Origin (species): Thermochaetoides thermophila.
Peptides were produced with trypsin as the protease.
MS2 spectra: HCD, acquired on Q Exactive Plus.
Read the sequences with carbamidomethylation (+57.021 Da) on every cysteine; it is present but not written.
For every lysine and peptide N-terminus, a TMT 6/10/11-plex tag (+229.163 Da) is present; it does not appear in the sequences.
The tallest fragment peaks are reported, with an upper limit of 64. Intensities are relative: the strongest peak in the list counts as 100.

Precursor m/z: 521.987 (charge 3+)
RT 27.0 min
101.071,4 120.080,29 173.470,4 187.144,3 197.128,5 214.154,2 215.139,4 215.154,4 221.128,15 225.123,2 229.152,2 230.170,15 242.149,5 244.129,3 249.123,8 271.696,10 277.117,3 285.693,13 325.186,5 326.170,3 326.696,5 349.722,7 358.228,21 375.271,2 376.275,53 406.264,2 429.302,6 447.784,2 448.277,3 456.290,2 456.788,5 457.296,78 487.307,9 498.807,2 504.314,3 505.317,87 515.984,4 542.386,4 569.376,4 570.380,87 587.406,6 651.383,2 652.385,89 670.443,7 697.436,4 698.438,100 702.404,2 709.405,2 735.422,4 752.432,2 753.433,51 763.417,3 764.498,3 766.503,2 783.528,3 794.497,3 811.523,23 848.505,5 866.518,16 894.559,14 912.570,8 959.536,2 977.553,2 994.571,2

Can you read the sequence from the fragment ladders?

Precursor record: m/z 521.987 | charge 3+ | neutral mass 1562.939 Da.

y fragments, read from the C-terminus, starting with one water and one proton (19.018):
y1 376.275: +357.257 = K(+229.16)
y2 505.317: +129.042 = E
y3 652.385: +147.068 = F
y4 753.433: +101.048 = T
y5 866.518: +113.085 = L/I
y6 994.571: +128.053 = Q
Gap between the last y ion and the whole peptide (MH+): 569.38 = a stretch that the mass alone does not identify

b-ion series, N-terminus onward, starting at 1.007 (a proton):
b1 358.228: +357.221 = Q with the terminal +229.16
b2 457.296: +99.068 = V
b3 570.380: +113.084 = L/I
b4 698.438: +128.058 = Q
b5 811.523: +113.085 = L/I
b6 912.570: +101.047 = T
Beyond the last b ion, up to the whole peptide (MH+, less water): 633.37 = a stretch that the mass alone does not identify

Spectrum assigned to QVIQLTFEK (calc. 1562.944 Da). The steps do not tell L from I, so the letters chosen there are not shown by the ladders.

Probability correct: 99%
Marked peaks:
| m/z | ion |
|---|---|
| 101.071 | immonium Q |
| 120.080 | immonium F |
| 187.144 | int(LT-CO) |
| 197.128 | int(LT-H2O) |
| 214.154 | int(IQ-CO) |
| 215.139 | int(LT) |
| 221.128 | int(TF-CO) |
| 230.170 | cleaved tag |
| 242.149 | int(IQ) |
| 249.123 | int(TF) |
| 277.117 | int(FE) |
| 326.696 | y3++ |
| 358.228 | b1 |
| 376.275 | y1 |
| 429.302 | a2 |
| 457.296 | b2 |
| 487.307 | y2-H2O |
| 505.317 | y2 |
| 515.984 | prec-H2O+++ |
| 542.386 | a3 |
| 570.380 | b3 |
| 652.385 | y3 |
| 670.443 | a4 |
| 698.438 | b4 |
| 735.422 | y4-H2O |
| 753.433 | y4 |
| 783.528 | a5 |
| 794.497 | b5-NH3 |
| 811.523 | b5 |
| 848.505 | y5-H2O |
| 866.518 | y5 |
| 894.559 | b6-H2O |
| 912.570 | b6 |
| 977.553 | y6-NH3 |
| 994.571 | y6 |